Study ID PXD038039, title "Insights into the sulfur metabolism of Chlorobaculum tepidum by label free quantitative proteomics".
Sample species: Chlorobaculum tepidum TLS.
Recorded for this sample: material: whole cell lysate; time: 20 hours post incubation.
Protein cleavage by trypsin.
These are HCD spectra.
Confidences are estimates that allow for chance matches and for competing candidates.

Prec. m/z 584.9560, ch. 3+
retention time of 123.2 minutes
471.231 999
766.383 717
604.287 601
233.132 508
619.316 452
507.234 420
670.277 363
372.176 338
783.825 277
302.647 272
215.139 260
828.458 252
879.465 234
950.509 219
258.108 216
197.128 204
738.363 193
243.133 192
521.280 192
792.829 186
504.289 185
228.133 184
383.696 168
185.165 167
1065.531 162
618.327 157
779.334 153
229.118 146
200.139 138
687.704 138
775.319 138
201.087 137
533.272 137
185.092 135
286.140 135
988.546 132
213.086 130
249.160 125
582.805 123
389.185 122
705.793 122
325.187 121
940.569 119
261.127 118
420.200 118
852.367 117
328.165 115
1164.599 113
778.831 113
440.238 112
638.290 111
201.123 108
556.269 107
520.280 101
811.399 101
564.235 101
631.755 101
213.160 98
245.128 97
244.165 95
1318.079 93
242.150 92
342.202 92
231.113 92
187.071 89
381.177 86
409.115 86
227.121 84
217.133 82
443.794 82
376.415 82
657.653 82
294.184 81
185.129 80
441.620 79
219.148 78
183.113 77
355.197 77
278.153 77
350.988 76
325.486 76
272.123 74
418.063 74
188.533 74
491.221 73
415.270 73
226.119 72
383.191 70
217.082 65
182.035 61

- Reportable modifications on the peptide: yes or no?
  Yes. Modification list: oxidation on M1.

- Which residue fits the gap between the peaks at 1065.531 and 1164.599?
  The residue mass of valine (V) is 99.068, which matches the gap of 99.068.

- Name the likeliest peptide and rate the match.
  M(ox)LQEAVDALFDNSRK
Estimated confidence: 0.99

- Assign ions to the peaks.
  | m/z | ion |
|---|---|
| 504.289 | y4 |
| 619.316 | y5 |
| 766.383 | y6 |
| 383.696 | y6^2 |
| 879.465 | y7 |
| 440.238 | y7^2 |
| 950.509 | y8 |
| 1065.531 | y9 |
| 533.272 | y9^2 |
| 1164.599 | y10 |
| 582.805 | y10^2 |
| 618.327 | y11^2 |
| 261.127 | b2 |
| 389.185 | b3 |
| 738.363 | y13-NH3^2 |
| 197.128 | b2-CH4SO |
| 325.187 | b3-CH4SO |
| 233.132 | a2 |
| 286.140 | int(AVD) |

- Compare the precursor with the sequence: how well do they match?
  Calc. m/z 584.9577, error -2.9 ppm.